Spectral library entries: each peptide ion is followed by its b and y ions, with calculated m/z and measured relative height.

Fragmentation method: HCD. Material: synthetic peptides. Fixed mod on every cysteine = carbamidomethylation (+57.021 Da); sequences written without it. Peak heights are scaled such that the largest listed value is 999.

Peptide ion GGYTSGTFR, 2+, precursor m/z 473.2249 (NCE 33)
```
1. 668.336/999 [y6]
2. 567.289/939 [y5]
3. 480.257/457 [y4]
4. 175.119/352 [y1]
5. 278.114/103 [b3]
6. 423.235/80 [y3]
7. 831.400/69 [y7]
8. 379.161/61 [b4]
9. 115.050/53 [b2]
10. 322.187/45 [y2]
11. 334.672/13 [y6++]
```

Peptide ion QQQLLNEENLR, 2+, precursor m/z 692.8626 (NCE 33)
```
1. 887.458/999 [y7]
2. 774.374/423 [y6]
3. 1128.601/301 [y9]
4. 175.119/289 [y1]
5. 1000.542/219 [y8]
6. 257.124/150 [b2]
7. 385.183/128 [b3]
8. 660.331/122 [y5]
9. 531.289/104 [y4]
10. 288.203/83 [y2]
11. 402.246/76 [y3]
12. 1097.522/38 [b9]
```

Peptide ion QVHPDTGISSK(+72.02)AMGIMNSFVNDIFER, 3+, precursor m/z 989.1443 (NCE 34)
```
1. 1371.636/999 [y11]
2. 175.119/750 [y1]
3. 1240.596/728 [y10]
4. 892.452/569 [y7]
5. 793.384/521 [y6]
6. 564.314/446 [y4]
7. 1039.521/439 [y8]
8. 1126.553/397 [y9]
9. 451.230/389 [y3]
10. 1022.490/301 [b10]
11. 1541.742/263 [y13]
12. 1481.705/184 [b14]
13. 304.162/178 [y2]
14. 679.341/168 [y5]
15. 1424.684/100 [b13]
16. 920.440/90 [b17++]
17. 712.846/81 [b13++]
18. 935.458/75 [b9]
19. 228.134/69 [b2]
20. 1484.720/69 [y12]
21. 1222.606/67 [b11]
22. 963.956/63 [b18++]
```

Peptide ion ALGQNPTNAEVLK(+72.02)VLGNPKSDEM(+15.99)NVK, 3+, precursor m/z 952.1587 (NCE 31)
```
1. 185.128/999 [b2]
2. 1186.112/925 [y21++]
3. 1063.509/539 [y9]
4. 147.113/490 [y1]
5. 1347.657/433 [y12]
6. 1234.573/402 [y11]
7. 370.208/401 [b4]
8. 674.332/399 [y12++]
9. 1243.134/377 [y22++]
10. 484.251/360 [b5]
11. 723.867/339 [y13++]
12. 1137.586/294 [y20++]
13. 532.258/265 [y9++]
14. 507.260/219 [y4]
15. 796.395/215 [b8]
16. 704.875/214 [b13++]
17. 1446.726/214 [y13]
18. 1030.041/213 [y18++]
19. 1208.627/157 [b12]
20. 360.224/150 [y3]
21. 1335.674/150 [y24++]
22. 682.352/148 [b7]
23. 636.302/140 [y5]
24. 966.456/131 [y8]
25. 617.790/129 [y11++]
26. 242.150/97 [b3]
27. 945.010/90 [b18++]
28. 996.474/89 [b10]
29. 838.361/88 [y7]
30. 823.925/88 [y14++]
31. 1307.163/78 [y23++]
32. 930.001/76 [y16++]
33. 246.181/75 [y2]
34. 589.280/66 [y10++]
35. 1759.926/32 [y15]
36. 994.522/29 [y17++]
37. 751.329/28 [y6]
```

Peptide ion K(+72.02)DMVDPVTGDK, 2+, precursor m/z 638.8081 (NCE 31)
```
1. 616.330/999 [y6]
2. 316.150/889 [b2]
3. 447.191/722 [b3]
4. 731.357/643 [y7]
5. 420.209/486 [y4]
6. 961.466/454 [y9]
7. 830.425/412 [y8]
8. 1076.493/347 [y10]
9. 147.113/264 [y1]
10. 319.161/221 [y3]
11. 262.140/133 [y2]
12. 546.259/100 [b4]
13. 661.286/86 [b5]
14. 519.277/60 [y5]
15. 758.339/27 [b6]
16. 857.407/14 [b7]
17. 958.455/12 [b8]
18. 481.237/12 [y9++]
19. 366.182/9 [y7++]
20. 260.142/5 [y5++]
21. 1015.477/3 [b9]
```

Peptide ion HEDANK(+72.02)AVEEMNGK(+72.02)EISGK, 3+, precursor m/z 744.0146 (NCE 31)
```
1. 147.113/999 [y1]
2. 838.369/968 [b7]
3. 384.170/880 [b6++]
4. 767.332/555 [b6]
5. 291.166/451 [y3]
6. 904.473/416 [y8]
7. 533.293/371 [y5]
8. 937.437/359 [b8]
9. 419.688/347 [b7++]
10. 267.109/309 [b2]
11. 204.134/266 [y2]
12. 404.250/239 [y4]
13. 598.265/233 [b10++]
14. 790.430/219 [y7]
15. 518.261/192 [y9++]
16. 469.222/171 [b8++]
17. 849.375/149 [b14++]
18. 733.409/136 [y6]
19. 567.216/135 [b5]
20. 1164.557/135 [y10]
21. 913.897/114 [b15++]
22. 1035.514/112 [y9]
23. 1392.667/77 [y12]
24. 663.785/65 [b11++]
25. 1293.599/62 [y11]
26. 889.435/56 [y15++]
27. 1195.523/49 [b10]
28. 1326.563/28 [b11]
29. 1497.627/26 [b13]
30. 382.136/13 [b3]
31. 453.173/13 [b4]
```

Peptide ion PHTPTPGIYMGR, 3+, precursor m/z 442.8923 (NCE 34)
```
1. 526.244/999 [y4]
2. 235.119/861 [b2]
3. 696.350/542 [y6]
4. 363.181/459 [y3]
5. 793.403/246 [y7]
6. 336.167/221 [b3]
7. 175.119/216 [y1]
8. 639.328/197 [y5]
9. 232.140/193 [y2]
10. 534.267/109 [b5]
11. 688.341/107 [b7]
12. 397.205/83 [y7++]
13. 263.626/30 [y4++]
14. 344.674/23 [b7++]
15. 801.425/23 [b8]
16. 433.219/17 [b4]
17. 267.637/15 [b5++]
18. 316.164/11 [b6++]
19. 964.489/5 [b9]
20. 894.450/5 [y8]
21. 182.094/4 [y3++]
22. 118.063/2 [b2++]
```

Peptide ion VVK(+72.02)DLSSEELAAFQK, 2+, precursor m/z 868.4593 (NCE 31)
```
1. 1109.547/999 [y10]
2. 422.240/809 [y3]
3. 493.277/719 [y4]
4. 1337.658/624 [y12]
5. 564.314/574 [y5]
6. 514.287/538 [b4]
7. 399.260/484 [b3]
8. 1022.515/449 [y9]
9. 1222.631/410 [y11]
10. 199.144/342 [b2]
11. 147.113/340 [y1]
12. 806.441/295 [y7]
13. 275.171/248 [y2]
14. 677.398/192 [y6]
15. 1537.774/176 [y13]
16. 935.483/154 [y8]
17. 627.371/113 [b5]
18. 530.264/80 [b9++]
19. 930.478/78 [b8]
20. 769.391/68 [y13++]
21. 818.925/49 [y14++]
22. 1059.520/39 [b9]
23. 1243.642/34 [b11]
24. 555.277/20 [y10++]
25. 795.406/16 [b14++]
26. 1461.747/14 [b13]
27. 622.324/11 [b11++]
28. 714.403/10 [b6]
29. 611.819/8 [y11++]
```

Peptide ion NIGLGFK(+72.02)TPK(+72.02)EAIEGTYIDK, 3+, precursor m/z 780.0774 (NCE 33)
```
1. 825.399/999 [y7]
2. 696.356/809 [y6]
3. 228.134/768 [b2]
4. 1138.563/634 [y10]
5. 938.483/581 [y8]
6. 1435.731/541 [y12]
7. 1009.520/536 [y9]
8. 718.369/509 [y12++]
9. 903.493/465 [b8]
10. 262.140/437 [y2]
11. 285.156/434 [b3]
12. 375.224/326 [y3]
13. 147.113/282 [y1]
14. 538.287/255 [y4]
15. 802.446/152 [b7]
16. 639.335/149 [y5]
17. 602.330/126 [b6]
18. 1536.779/125 [y13]
19. 1338.679/124 [y11]
20. 398.240/122 [b4]
21. 1400.742/108 [b12]
22. 455.261/74 [b5]
23. 768.893/70 [y13++]
24. 1200.662/53 [b10]
25. 1329.705/32 [b11]
26. 850.449/31 [b15++]
```

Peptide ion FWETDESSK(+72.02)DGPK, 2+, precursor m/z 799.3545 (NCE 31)
```
1. 334.155/999 [b2]
2. 1264.554/769 [y11]
3. 1135.511/617 [y10]
4. 301.187/484 [y3]
5. 790.394/378 [y7]
6. 1034.464/309 [y9]
7. 919.437/243 [y8]
8. 703.362/205 [y6]
9. 463.198/168 [b3]
10. 416.214/144 [y4]
11. 147.113/88 [y1]
12. 616.330/83 [y5]
13. 244.166/74 [y2]
14. 568.259/36 [y10++]
15. 564.245/30 [b4]
16. 808.315/20 [b6]
17. 725.820/13 [y12++]
18. 1450.633/10 [y12]
19. 726.302/7 [b12++]
20. 517.735/6 [y9++]
21. 679.272/6 [b5]
22. 352.185/5 [y6++]
```

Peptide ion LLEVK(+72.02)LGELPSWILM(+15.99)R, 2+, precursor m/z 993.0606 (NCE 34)
```
1. 356.218/999 [b3]
2. 227.175/961 [b2]
3. 175.119/942 [y1]
4. 918.487/657 [y7]
5. 1217.635/593 [y10]
6. 1330.719/307 [y11]
7. 1031.571/178 [y8]
8. 1530.835/148 [y12]
9. 655.403/134 [b5]
```

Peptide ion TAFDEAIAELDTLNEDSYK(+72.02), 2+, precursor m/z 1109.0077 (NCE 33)
```
1. 1469.664/999 [y12]
2. 1398.627/566 [y11]
3. 827.342/553 [y6]
4. 1156.500/461 [y9]
5. 1269.584/426 [y10]
6. 1041.474/393 [y8]
7. 173.092/330 [b2]
8. 1582.748/324 [y13]
9. 635.267/322 [b6]
10. 435.187/306 [b4]
11. 940.426/270 [y7]
12. 713.299/246 [y5]
13. 1653.785/198 [y14]
14. 564.230/152 [b5]
15. 320.160/83 [b3]
16. 748.351/71 [b7]
```

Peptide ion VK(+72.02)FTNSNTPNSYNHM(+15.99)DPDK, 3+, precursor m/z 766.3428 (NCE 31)
```
1. 300.192/999 [b2]
2. 359.193/700 [y3]
3. 1333.548/294 [y11]
4. 999.418/256 [y17++]
5. 667.278/223 [y11++]
6. 447.260/187 [b3]
7. 147.113/139 [y1]
8. 758.314/112 [y6]
9. 925.884/95 [y16++]
10. 875.360/89 [y15++]
11. 818.339/87 [y14++]
12. 262.140/81 [y2]
13. 621.255/79 [y5]
14. 717.801/79 [y12++]
15. 774.823/75 [y13++]
16. 1122.452/74 [y9]
17. 518.214/64 [y8++]
18. 872.357/63 [y7]
19. 1035.420/63 [y8]
20. 474.219/49 [y4]
21. 662.351/46 [b5]
22. 548.308/40 [b4]
23. 1099.476/37 [y18++]
24. 1236.495/31 [y10]
25. 1434.595/30 [y12]
26. 379.661/26 [y6++]
27. 436.682/22 [y7++]
28. 561.730/21 [y9++]
29. 964.473/20 [b8]
30. 1635.670/16 [y14]
31. 482.740/15 [b8++]
32. 375.195/14 [b6++]
33. 1548.638/14 [y13]
34. 618.751/7 [y10++]
35. 863.426/6 [b7]
36. 274.658/5 [b4++]
37. 1262.601/2 [b11]
```